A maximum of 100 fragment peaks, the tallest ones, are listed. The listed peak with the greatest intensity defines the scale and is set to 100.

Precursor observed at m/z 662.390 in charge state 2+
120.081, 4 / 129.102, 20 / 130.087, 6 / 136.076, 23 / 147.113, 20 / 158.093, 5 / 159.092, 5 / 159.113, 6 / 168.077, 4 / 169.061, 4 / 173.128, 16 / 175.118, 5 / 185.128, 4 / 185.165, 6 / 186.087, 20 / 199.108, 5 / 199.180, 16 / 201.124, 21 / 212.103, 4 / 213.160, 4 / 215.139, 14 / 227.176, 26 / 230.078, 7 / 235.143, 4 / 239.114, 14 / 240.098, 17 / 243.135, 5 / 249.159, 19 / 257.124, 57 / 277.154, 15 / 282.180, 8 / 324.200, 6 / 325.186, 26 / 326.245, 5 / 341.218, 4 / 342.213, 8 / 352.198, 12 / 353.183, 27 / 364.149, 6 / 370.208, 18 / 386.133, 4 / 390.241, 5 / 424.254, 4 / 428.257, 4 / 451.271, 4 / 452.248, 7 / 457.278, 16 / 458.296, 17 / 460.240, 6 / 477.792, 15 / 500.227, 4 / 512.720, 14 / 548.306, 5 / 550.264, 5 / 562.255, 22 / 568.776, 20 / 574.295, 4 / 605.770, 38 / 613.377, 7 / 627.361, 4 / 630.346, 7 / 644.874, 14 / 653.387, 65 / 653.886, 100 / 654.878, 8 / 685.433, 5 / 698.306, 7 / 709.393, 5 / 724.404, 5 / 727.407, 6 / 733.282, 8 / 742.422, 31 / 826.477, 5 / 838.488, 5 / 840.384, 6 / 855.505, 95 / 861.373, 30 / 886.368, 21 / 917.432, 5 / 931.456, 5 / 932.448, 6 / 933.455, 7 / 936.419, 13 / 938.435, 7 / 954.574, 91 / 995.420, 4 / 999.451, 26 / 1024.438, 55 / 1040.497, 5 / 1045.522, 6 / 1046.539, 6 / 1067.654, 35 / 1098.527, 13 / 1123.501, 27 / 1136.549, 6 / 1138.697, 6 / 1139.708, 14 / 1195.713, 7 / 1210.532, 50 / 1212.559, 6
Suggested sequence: QGAIVIERPNVK, firm, 99%
PTMs: none; Formula: C58H102N18O17; Cleavages seen: 9 of 11; Protein match: Vacuolar protein sorting-associated protein 4B (VPS4B, O75351)
Peak labels:
653.886: p-H2O 2+ 13C
855.505: y7
954.574: y8
653.387: p-H2O 2+
257.124: b3
1067.654: y9
742.422: y6
353.183: b4-NH3
129.102: y1-H2O
186.087: b2
147.113: y1
370.208: b4
240.098: b3-NH3
457.278: y4
477.792: y8 2+
239.114: b3-H2O
215.139: internal-IE-CO
352.198: b4-H2O
342.213: y3-H2O
613.377: y5
452.248: b5-NH3
1195.713: y11
130.087: y1-NH3
185.165: internal-IV-CO
1138.697: y10
724.404: y6-H2O
326.245: internal-IVI
158.093: a2
243.135: internal-IE
168.077: b2-H2O
341.218: internal-GAIV
169.061: b2-NH3
212.103: internal-PN
185.128: internal-AI
428.257: y7 2+
451.271: b5-H2O
213.160: internal-IV

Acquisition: Derived from Homo sapiens. Peptides were fragmented with HCD.